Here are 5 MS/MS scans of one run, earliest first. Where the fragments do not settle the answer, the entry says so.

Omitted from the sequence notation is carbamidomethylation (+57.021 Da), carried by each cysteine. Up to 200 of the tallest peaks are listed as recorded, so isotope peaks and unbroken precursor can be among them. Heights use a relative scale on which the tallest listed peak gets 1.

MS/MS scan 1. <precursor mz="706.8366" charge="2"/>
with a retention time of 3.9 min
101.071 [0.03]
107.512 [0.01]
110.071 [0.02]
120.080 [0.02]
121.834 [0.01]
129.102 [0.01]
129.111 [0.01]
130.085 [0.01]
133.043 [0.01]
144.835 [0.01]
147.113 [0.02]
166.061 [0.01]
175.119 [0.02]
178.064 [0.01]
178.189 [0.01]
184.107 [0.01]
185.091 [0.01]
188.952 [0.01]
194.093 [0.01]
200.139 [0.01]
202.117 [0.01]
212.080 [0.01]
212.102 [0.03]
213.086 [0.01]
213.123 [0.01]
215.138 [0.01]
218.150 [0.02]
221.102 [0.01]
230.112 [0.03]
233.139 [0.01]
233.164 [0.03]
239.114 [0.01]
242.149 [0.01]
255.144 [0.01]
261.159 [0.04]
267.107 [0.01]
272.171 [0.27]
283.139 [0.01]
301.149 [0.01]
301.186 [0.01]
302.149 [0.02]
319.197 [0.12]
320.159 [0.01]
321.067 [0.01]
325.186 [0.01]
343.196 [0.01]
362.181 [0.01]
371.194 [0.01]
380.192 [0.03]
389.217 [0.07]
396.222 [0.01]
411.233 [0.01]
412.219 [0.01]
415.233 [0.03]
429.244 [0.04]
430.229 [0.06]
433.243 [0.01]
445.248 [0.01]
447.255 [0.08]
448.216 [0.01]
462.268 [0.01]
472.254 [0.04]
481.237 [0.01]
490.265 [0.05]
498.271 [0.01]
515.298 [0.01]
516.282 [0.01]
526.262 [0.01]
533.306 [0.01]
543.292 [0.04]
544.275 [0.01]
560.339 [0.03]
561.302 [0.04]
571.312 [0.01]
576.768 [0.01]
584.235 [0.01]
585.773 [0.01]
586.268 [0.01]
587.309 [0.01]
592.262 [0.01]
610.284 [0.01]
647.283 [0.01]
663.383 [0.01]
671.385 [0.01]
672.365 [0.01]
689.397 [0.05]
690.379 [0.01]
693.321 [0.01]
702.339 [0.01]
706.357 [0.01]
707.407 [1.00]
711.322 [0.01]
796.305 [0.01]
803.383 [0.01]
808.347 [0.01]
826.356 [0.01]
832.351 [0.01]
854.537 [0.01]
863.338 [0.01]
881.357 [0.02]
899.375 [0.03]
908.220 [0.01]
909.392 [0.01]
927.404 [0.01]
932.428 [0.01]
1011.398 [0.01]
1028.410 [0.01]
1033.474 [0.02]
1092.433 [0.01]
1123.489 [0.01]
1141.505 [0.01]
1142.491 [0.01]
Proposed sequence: IEHTETDTVDPR
Confidence in the match: confident, 99%
Stretches of unproven order: I1-E2, V9-D10
Peak annotations: 110.071 immonium H | 175.119 y1 | 215.138 a2 | 255.144 y2-NH3 | 272.171 y2 | 362.181 b3-H2O | 380.192 b3 | 481.237 b4 | 576.768 y10-H2O++ | 585.773 y10++ | 587.309 y5 | 592.262 b5-H2O | 610.284 b5 | 693.321 b6-H2O | 702.339 y6 | 711.322 b6 | 803.383 y7 | 808.347 b7-H2O | 826.356 b7 | 909.392 b8-H2O | 927.404 b8 | 932.428 y8 | 1033.474 y9 | 1123.489 b10-H2O | 1141.505 b10

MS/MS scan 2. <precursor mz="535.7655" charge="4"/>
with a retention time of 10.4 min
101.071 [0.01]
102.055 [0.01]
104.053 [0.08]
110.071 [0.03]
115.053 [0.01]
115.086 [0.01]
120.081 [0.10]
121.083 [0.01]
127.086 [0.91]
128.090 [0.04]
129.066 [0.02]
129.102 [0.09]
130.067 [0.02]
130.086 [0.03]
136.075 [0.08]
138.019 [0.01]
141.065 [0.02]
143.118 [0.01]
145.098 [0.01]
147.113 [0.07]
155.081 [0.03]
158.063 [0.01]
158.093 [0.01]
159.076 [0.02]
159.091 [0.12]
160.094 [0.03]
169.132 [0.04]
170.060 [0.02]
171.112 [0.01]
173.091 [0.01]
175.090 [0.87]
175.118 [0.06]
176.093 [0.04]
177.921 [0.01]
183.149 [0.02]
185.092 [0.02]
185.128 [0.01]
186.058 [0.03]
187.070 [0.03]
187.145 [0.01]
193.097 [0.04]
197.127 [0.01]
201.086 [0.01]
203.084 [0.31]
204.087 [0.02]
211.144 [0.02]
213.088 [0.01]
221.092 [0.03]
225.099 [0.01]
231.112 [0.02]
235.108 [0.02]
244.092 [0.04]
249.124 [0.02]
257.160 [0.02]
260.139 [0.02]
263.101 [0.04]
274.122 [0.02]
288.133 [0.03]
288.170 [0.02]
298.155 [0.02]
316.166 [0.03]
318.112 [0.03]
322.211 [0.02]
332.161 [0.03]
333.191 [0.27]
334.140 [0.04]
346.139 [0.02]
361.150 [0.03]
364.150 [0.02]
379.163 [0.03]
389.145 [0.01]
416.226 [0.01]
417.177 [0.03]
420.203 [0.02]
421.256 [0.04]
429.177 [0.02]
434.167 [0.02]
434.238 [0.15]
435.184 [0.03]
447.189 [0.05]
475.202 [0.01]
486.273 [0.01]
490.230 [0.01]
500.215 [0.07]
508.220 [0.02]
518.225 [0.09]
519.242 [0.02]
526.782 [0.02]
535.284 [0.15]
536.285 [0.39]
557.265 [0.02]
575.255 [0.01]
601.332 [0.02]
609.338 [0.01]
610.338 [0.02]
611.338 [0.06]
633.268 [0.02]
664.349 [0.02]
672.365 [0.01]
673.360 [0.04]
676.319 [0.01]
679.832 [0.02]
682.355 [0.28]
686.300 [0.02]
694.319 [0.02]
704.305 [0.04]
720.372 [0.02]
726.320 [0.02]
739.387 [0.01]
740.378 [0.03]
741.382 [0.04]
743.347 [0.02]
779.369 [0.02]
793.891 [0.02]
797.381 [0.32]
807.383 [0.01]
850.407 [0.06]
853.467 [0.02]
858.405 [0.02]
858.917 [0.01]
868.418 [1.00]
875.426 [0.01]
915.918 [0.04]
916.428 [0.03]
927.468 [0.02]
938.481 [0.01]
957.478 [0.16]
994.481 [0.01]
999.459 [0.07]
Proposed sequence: IPVDEIDRPGSFAWHMNR
Confidence in the match: fairly confident, 90%
Stretches of unproven order: I6-D7, P9-A13, M16-N17
Peak annotations: 102.055 immonium E | 104.053 immonium M | 110.071 immonium H | 120.081 immonium F | 121.083 immonium F M+1 | 158.093 y1-NH3 | 159.091 immonium W | 160.094 immonium W M+1 | 175.118 y1 | 183.149 a2 | 211.144 b2 | 420.203 y3 | 557.265 y4 | 676.319 y17+++ | 679.832 y11++ | 726.320 y5-NH3 | 743.347 y5 | 793.891 y13++ | 858.405 y14++ | 915.918 y15++ | 938.481 b8

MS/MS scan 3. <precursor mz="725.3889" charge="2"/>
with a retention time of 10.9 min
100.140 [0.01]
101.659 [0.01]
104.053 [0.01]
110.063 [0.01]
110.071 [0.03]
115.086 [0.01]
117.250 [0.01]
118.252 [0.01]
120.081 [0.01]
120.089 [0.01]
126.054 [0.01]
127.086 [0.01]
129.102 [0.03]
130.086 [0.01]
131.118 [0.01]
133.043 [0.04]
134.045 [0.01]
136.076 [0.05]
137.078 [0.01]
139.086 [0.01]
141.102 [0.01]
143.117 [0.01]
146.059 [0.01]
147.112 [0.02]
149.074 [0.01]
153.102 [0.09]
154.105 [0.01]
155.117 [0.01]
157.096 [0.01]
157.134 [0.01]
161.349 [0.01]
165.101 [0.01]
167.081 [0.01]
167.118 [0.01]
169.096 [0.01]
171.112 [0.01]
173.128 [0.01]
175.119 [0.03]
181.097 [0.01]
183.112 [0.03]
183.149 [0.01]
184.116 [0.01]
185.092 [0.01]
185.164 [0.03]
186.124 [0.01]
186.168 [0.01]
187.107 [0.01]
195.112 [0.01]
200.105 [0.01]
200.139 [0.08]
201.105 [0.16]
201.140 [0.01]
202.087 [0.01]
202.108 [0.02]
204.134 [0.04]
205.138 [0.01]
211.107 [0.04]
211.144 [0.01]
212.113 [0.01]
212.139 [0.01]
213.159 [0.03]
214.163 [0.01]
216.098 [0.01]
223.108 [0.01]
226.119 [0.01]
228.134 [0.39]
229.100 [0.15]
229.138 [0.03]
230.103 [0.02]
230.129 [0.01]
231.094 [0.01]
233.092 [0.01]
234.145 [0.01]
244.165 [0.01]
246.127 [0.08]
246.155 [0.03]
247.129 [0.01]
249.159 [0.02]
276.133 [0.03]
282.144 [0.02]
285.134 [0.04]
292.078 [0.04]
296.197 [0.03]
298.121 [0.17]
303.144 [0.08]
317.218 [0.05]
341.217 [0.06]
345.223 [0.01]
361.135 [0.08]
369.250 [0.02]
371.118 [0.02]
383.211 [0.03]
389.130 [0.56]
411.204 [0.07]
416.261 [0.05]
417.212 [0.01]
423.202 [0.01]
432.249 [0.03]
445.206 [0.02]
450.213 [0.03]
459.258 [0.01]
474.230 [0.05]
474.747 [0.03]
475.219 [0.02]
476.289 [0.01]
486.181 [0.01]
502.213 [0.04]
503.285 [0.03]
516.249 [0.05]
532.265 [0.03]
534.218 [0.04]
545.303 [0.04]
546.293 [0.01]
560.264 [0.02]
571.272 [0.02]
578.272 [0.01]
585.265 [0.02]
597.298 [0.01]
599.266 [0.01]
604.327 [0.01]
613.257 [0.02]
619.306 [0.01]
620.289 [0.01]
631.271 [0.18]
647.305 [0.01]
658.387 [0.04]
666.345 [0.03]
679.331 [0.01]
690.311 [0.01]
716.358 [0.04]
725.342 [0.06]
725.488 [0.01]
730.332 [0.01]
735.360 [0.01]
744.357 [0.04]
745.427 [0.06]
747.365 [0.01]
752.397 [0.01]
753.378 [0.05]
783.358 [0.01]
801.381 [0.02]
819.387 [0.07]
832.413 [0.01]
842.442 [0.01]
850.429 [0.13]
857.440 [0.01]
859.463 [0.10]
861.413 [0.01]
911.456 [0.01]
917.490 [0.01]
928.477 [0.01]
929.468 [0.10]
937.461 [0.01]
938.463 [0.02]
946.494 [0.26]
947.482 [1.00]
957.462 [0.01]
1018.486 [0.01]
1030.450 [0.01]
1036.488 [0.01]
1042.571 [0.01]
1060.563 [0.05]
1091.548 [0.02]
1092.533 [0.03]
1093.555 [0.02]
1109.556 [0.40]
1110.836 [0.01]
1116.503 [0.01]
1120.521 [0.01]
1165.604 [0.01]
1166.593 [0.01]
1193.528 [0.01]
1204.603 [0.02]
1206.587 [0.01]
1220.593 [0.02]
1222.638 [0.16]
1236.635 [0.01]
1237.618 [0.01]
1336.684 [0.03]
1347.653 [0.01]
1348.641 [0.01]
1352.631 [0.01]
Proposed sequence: INIYSNSLEAVAR
Confidence in the match: tentative, 50%
Lower-ranked matches: INIYSNSIEAVAR [tentative, 50%]
I/L variants: identical fragment masses.
Peak annotations under the best match: 136.076 immonium Y | 137.078 immonium Y M+1 | 175.119 y1 | 200.139 a2 | 201.140 a2 M+1 | 211.107 b2-NH3 | 212.113 b2-NH3 M+1 | 228.134 b2 | 229.138 b2 M+1 | 246.155 y2 | 341.217 b3 | 345.223 y3 | 416.261 y4 | 545.303 y5 | 658.387 y6 | 842.442 y8-NH3 | 859.463 y8 | 928.477 y9-H2O | 929.468 y9-NH3 | 946.494 y9 | 1091.548 y10-H2O | 1092.533 y10-NH3 | 1109.556 y10 | 1222.638 y11 | 1336.684 y12

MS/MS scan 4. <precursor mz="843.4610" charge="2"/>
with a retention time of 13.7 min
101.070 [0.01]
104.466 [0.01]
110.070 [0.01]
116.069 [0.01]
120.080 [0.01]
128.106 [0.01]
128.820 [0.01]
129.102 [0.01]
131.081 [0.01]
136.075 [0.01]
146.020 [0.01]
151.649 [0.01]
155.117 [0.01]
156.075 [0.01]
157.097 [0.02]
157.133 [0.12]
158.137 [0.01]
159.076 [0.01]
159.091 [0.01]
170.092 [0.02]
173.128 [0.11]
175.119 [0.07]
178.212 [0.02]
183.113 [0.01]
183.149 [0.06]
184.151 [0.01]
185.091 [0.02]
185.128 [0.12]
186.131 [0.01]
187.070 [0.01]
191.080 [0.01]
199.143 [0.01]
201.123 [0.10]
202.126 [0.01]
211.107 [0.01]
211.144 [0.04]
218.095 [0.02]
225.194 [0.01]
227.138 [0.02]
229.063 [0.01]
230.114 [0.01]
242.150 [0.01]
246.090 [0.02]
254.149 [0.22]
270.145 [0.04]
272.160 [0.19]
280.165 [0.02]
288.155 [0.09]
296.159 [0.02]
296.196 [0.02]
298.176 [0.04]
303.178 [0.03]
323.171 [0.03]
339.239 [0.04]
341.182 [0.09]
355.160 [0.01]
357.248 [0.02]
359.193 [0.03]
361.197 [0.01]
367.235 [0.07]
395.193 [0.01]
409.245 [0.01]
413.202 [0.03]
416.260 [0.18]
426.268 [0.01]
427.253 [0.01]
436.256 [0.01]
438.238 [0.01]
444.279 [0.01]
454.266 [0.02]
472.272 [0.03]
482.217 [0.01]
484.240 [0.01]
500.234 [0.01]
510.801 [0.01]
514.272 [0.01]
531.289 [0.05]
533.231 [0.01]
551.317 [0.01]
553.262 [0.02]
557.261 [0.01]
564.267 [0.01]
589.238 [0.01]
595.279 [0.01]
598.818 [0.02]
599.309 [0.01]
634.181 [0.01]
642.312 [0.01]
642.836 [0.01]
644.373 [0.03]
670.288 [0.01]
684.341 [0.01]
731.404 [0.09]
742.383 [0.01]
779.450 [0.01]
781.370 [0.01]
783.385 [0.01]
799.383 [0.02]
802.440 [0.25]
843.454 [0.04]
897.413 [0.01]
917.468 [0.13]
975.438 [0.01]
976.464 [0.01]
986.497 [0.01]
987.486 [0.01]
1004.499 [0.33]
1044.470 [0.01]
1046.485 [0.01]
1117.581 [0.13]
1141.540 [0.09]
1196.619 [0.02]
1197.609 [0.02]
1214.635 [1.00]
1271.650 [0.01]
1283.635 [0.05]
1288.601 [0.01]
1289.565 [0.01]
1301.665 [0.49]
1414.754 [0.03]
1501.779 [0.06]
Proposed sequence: ALSISPLSDASLDLQR
Confidence in the match: confident, 99%
Stretches of unproven order: A1-L2
Peak annotations: 101.070 immonium Q | 131.081 internal AS-CO | 157.097 internal SP-CO | 157.133 a2 | 158.137 a2 M+1 | 159.076 internal AS | 173.128 internal LS-CO | 175.119 y1 | 183.113 internal LS-H2O | 183.149 internal PL-CO | 184.151 internal PL-CO M+1 | 185.091 internal SP | 185.128 b2 | 186.131 b2 M+1 | 187.070 internal DA | 201.123 internal LS | 202.126 internal LS M+1 | 211.144 internal PL | 242.150 internal LQ | 254.149 b3-H2O | 270.145 internal SIS-H2O | 272.160 b3 | 280.165 internal ISP-H2O | 288.155 internal SIS | 298.176 internal ISP | 303.178 y2 | 367.235 b4-H2O | 413.202 internal PLSD | 416.260 y3 | 444.279 a5 | 454.266 b5-H2O | 472.272 b5 | 484.240 internal PLSDA | 531.289 y4 | 551.317 b6-H2O | 598.818 y11-H2O++ | 599.309 y11-NH3++ | 644.373 y5 | 731.404 y6 | 742.383 y14-H2O++ | 802.440 y7 | 843.454 precursor++ | 917.468 y8 | 986.497 y9-H2O | 1004.499 y9 | 1117.581 y10 | 1196.619 y11-H2O | 1197.609 y11-NH3 | 1214.635 y11 | 1301.665 y12 | 1414.754 y13 | 1501.779 y14

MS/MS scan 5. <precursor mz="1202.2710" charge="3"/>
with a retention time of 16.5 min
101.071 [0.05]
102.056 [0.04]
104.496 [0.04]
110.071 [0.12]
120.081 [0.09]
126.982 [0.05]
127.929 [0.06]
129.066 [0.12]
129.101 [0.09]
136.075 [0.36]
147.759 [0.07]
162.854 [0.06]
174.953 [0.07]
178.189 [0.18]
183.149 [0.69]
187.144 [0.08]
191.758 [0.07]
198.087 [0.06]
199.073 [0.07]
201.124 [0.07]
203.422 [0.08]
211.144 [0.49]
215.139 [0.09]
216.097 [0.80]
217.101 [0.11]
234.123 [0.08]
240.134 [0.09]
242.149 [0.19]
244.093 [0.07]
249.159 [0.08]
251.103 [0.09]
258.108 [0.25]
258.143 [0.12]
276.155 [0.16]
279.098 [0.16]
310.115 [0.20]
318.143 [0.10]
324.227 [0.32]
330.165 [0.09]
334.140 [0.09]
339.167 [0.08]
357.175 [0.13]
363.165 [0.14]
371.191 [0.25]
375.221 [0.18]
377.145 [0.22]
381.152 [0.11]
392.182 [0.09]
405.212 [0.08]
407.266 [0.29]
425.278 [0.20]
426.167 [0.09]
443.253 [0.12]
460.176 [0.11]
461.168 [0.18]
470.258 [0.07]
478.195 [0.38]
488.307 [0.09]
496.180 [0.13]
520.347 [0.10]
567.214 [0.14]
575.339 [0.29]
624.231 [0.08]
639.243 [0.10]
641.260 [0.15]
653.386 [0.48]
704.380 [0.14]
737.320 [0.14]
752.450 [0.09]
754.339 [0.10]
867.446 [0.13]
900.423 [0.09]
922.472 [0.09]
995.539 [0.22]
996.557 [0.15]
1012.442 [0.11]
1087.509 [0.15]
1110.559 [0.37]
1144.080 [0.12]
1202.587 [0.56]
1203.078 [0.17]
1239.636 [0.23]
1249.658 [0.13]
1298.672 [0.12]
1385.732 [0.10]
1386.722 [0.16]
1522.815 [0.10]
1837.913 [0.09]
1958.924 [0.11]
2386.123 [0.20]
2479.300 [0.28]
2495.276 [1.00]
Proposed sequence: TNFDYLQEVPILTLDVNEDFKDKYESLVEK
Confidence in the match: fairly confident, 90%
Stretches of unproven order: T1-N2, Q7-D19, F20-K21, E29-K30
Peak annotations: 101.071 immonium Q | 102.056 immonium E | 120.081 immonium F | 129.101 y1-H2O | 136.075 immonium Y | 198.087 b2-H2O | 199.073 b2-NH3 | 216.097 b2 | 217.101 b2 M+1 | 258.143 y2-H2O | 276.155 y2 | 324.227 internal PIL | 330.165 internal TLD | 339.167 internal QEV-H2O | 357.175 internal QEV | 363.165 b3 | 371.191 internal LQE | 375.221 y3 | 377.145 internal NFD | 392.182 internal DYL | 405.212 internal YLQ | 425.278 internal PILT | 426.167 internal FDY | 443.253 internal LTLD | 460.176 b4-H2O | 461.168 b4-NH3 | 470.258 internal LQEV | 478.195 b4 | 488.307 y4 | 575.339 y5 | 624.231 b5-NH3 | 641.260 b5 | 653.386 internal PILTLD | 704.380 y6 | 737.320 b6-NH3 | 754.339 b6 | 867.446 y7 | 995.539 y8 | 1110.559 y9 | 1239.636 y21-NH3++ | 1385.732 y11

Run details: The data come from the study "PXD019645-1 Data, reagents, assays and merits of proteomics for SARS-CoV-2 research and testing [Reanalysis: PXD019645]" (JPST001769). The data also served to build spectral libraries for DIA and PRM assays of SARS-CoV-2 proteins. Proteolytic enzyme: trypsin. Measured on Orbitrap Fusion Lumos.